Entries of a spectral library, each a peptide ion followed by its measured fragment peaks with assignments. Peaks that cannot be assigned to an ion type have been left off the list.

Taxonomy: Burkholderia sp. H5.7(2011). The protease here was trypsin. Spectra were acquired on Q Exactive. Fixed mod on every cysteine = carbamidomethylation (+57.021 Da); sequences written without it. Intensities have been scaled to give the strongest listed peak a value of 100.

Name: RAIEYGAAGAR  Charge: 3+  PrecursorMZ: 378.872
m=84.045 h=20.1 imm(E-H2O),
m=86.097 h=100.0 imm(L/I),
m=102.055 h=15.5 imm(E),
m=136.076 h=99.2 imm(Y),
m=158.093 h=16.0 y1-NH3,
m=175.119 h=54.4 y1,
m=200.103 h=37.3 internal GAA,
m=246.157 h=8.1 y2,
m=286.151 h=9.8 y3-NH3,
m=303.178 h=43.2 y3,
m=341.229 h=16.8 b3,
m=374.215 h=51.9 y4,
m=442.279 h=18.2 a4,
m=445.252 h=16.4 y5,
m=470.273 h=59.2 b4,
m=502.272 h=31.3 y6,
m=690.357 h=20.8 b6
P(correct): 0.99